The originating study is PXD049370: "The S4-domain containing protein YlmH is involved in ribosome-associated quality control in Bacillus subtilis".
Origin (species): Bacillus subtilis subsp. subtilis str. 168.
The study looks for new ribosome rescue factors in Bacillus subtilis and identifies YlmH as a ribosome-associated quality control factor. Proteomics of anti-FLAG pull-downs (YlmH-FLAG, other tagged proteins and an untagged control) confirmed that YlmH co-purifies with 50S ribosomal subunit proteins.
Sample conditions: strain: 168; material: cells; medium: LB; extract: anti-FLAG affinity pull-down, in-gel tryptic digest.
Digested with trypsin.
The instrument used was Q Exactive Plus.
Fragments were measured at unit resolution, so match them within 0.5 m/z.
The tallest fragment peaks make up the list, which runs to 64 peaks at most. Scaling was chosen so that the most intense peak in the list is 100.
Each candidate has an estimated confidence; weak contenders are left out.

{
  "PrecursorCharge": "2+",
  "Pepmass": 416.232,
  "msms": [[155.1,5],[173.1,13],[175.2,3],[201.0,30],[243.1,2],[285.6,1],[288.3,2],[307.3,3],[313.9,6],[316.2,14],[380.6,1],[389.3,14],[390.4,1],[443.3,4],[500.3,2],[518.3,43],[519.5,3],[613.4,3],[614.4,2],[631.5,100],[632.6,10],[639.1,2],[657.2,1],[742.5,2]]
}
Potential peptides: {"AEIETIR": "almost certain, 99%"}
Mods: none | Elemental formula: C35H62N10O13 | Calculated monoisotopic mass: 830.4498 Da | Explained intensity: 92% | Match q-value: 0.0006 | Taxon: Bacillus subtilis | Precursor neutral mass: 830.449 Da | Order not shown by the fragments: A1-E2
Marked peaks: 173.1: a(2), 175.2: y(1), 201.0: b(2), 288.3: y(2), 307.3: y(5)-18^2, 316.2: y(5)^2, 389.3: y(3), 390.4: y(3) M+1, 443.3: b(4), 518.3: y(4), 519.5: y(4) M+1, 613.4: y(5)-18, 631.5: y(5), 632.6: y(5) M+1, 742.5: y(6)-18